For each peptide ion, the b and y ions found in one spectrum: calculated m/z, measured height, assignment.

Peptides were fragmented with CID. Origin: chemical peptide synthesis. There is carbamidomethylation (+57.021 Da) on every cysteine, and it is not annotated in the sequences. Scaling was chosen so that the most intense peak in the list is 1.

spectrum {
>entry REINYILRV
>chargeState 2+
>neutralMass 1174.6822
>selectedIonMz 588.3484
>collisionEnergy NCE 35
  peak_mz      Int.       Ion
=============================
  529.809      1.00      b8++
  789.425      0.76        b6
  902.509      0.64        b7
  676.341      0.43        b5
 1019.588      0.34        y8
  890.546      0.31        y7
  257.143      0.22      b4++
  513.278      0.17        b4
  777.462      0.14        y6
  663.419      0.12        y5
  500.355      0.09        y4
  286.151      0.08        b2
  387.271      0.07        y3
  399.235      0.06        b3
  395.216      0.05      b6++
  274.187      0.04        y2
  338.674      0.04      b5++
  451.758      0.02      b7++
  250.681      0.01      y4++
 1058.611      0.01        b8
  332.213      0.01      y5++
}

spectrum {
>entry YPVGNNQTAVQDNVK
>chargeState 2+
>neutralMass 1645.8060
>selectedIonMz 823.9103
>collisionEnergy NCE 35
  peak_mz      Int.       Ion
=============================
 1287.596      1.00       b12
 1287.629      1.00       y12
  742.379      0.63     y14++
  874.405      0.40        b8
  874.463      0.40        y8
  773.358      0.39        b7
  773.415      0.39        y7
  603.310      0.34        y5
  702.378      0.32        y6
 1044.511      0.28       b10
 1386.697      0.21       y13
  360.192      0.20        b3
  360.224      0.20        y3
 1116.564      0.17       y10
  693.852      0.17     y13++
  475.251      0.16        y4
  945.442      0.14        b9
 1230.607      0.14       y11
 1002.521      0.14        y9
 1172.569      0.13       b11
  645.299      0.09        b6
 1500.708      0.08       b14
 1401.639      0.06       b13
 1483.750      0.06       y14
  261.123      0.05        b2
  644.318      0.05     y12++
  531.256      0.04        b5
  417.213      0.03        b4
  246.181      0.01        y2
  387.211      0.01      y7++
  615.807      0.01     y11++
  558.786      0.01     y10++
}

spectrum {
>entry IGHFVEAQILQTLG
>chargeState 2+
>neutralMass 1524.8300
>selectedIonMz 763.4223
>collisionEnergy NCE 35
  peak_mz      Int.       Ion
=============================
  669.364      1.00     b12++
  725.906      0.37     b13++
  995.531      0.26        b9
 1108.615      0.25       b10
 1236.674      0.16       b11
  618.840      0.14     b11++
  882.447      0.14        b8
  554.309      0.11        b5
  754.388      0.09        b7
  683.351      0.08        b6
  531.314      0.06        y5
  644.398      0.05        y6
  418.230      0.05        y4
  498.269      0.04      b9++
  290.171      0.03        y3
  843.493      0.02        y8
 1337.721      0.02       b12
  972.536      0.02        y9
  308.172      0.02        b3
  455.240      0.01        b4
  678.370      0.01     y12++
  772.456      0.01        y7
 1071.604      0.01       y10
 1218.673      0.01       y11
 1412.753      0.01       y13
}

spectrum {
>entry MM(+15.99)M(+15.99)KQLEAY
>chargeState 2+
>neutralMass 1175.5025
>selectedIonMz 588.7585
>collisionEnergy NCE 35
  peak_mz      Int.       Ion
=============================
  498.222      1.00      b8++
  924.399      0.34        b7
  462.703      0.24      b7++
  253.118      0.15        y2
  795.356      0.12        b6
  995.436      0.10        b8
  898.434      0.06        y7
  182.081      0.05        y1
  523.238      0.05      y8++
  682.272      0.04        b5
  382.161      0.03        y3
  398.182      0.03      b6++
  751.398      0.03        y6
  426.119      0.02        b3
  554.214      0.02        b4
  495.245      0.02        y4
  279.083      0.02        b2
  449.721      0.02      y7++
  623.304      0.01        y5
 1045.469      0.01        y8
  341.640      0.01      b5++
  376.203      0.01      y6++
}

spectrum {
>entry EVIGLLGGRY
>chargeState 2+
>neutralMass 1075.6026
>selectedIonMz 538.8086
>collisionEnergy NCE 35
  peak_mz      Int.       Ion
=============================
  452.225      1.00        y4
  565.309      0.71        y5
  735.415      0.32        y7
  625.392      0.32        b6
  395.204      0.21        y3
  512.308      0.20        b5
  848.499      0.19        y8
  895.536      0.10        b9
  229.118      0.09        b2
  682.413      0.08        b7
  678.393      0.08        y6
  399.224      0.06        b4
  342.202      0.05        b3
  182.081      0.04        y1
  338.182      0.02        y2
  739.435      0.01        b8
  339.700      0.01      y6++
  368.211      0.01      y7++
  474.287      0.01      y9++
  283.158      0.01      y5++
  947.567      0.01        y9
}

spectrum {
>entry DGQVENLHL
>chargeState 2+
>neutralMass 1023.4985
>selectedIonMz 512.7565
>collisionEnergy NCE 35
  peak_mz      Int.       Ion
=============================
  625.330      1.00        y5
  724.399      0.88        y6
  301.114      0.41        b3
  496.288      0.38        y4
  400.183      0.36        b4
  447.209      0.26      b8++
  426.732      0.22      y7++
  382.245      0.16        y3
  269.161      0.13        y2
  529.225      0.10        b5
  455.243      0.08      y8++
  756.352      0.06        b7
  893.411      0.04        b8
  173.056      0.04        b2
  643.268      0.02        b6
  852.457      0.01        y7
  313.169      0.01      y5++
  362.703      0.01      y6++
  909.479      0.01        y8
}

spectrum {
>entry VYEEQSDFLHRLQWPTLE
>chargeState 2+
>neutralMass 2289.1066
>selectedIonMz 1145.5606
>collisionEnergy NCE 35
  peak_mz      Int.       Ion
=============================
  916.442      1.00     b14++
 1831.876      0.99       b14
 1072.034      0.85     b17++
 1645.797      0.85       b13
  823.402      0.60     b13++
 1042.568      0.46        y8
  459.245      0.42        y4
 1179.627      0.42        y9
  645.324      0.38        y5
 1248.553      0.33       b10
 1517.738      0.32       b12
 1015.492      0.32     b16++
 1404.654      0.29       b11
 1439.779      0.27       y11
  964.968      0.21     b15++
 1292.711      0.16       y10
 1014.495      0.13     y16++
  949.973      0.11     y15++
 1641.838      0.10       y13
  851.342      0.10        b7
  885.452      0.09     y14++
 1554.806      0.09       y12
 1111.494      0.08        b9
  886.467      0.07        y7
  759.373      0.07     b12++
  998.410      0.07        b8
 1096.026      0.04     y17++
  773.383      0.04        y6
  702.831      0.04     b11++
  649.283      0.03        b5
  736.315      0.03        b6
  720.393      0.03     y11++
  521.224      0.03        b4
 1769.897      0.02       y14
  392.182      0.02        b3
  821.423      0.01     y13++
  590.317      0.01      y9++
  362.192      0.01        y3
 1898.940      0.01       y15
}

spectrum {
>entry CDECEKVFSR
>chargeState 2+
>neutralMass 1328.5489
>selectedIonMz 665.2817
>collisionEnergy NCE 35
  peak_mz      Int.       Ion
=============================
  527.753      1.00      y8++
  409.219      0.89        y3
  508.288      0.67        y4
  636.383      0.60        y5
  925.456      0.51        y7
  921.344      0.39        b7
  765.425      0.31        y6
  405.107      0.29        b3
 1054.499      0.29        y8
  585.266      0.19      y9++
  262.151      0.16        y2
  694.181      0.16        b5
  565.138      0.13        b4
  276.065      0.12        b2
  463.232      0.12      y7++
 1068.412      0.11        b8
  822.276      0.10        b6
 1155.445      0.07        b9
 1169.526      0.02        y9
  578.226      0.02      b9++
  318.695      0.01      y5++
  383.216      0.01      y6++
  534.710      0.01      b8++
  461.176      0.01      b7++
}

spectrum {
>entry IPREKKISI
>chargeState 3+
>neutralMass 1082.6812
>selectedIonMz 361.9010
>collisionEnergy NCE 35
  peak_mz      Int.       Ion
=============================
  485.806      1.00      y8++
  433.285      0.02      b7++
  437.279      0.01      y7++
  376.742      0.01      b6++
  294.708      0.01      y5++
  312.695      0.01      b5++
  496.288      0.01        b4
  460.313      0.01        y4
  219.134      0.01        y2
  132.102      0.01        y1
  752.478      0.01        b6
  624.383      0.01        b5
  332.218      0.01        y3
  211.144      0.01        b2
  588.408      0.01        y5
  248.648      0.01      b4++
  717.451      0.01        y6
  184.126      0.01      b3++
  359.229      0.01      y6++
  230.660      0.01      y4++
}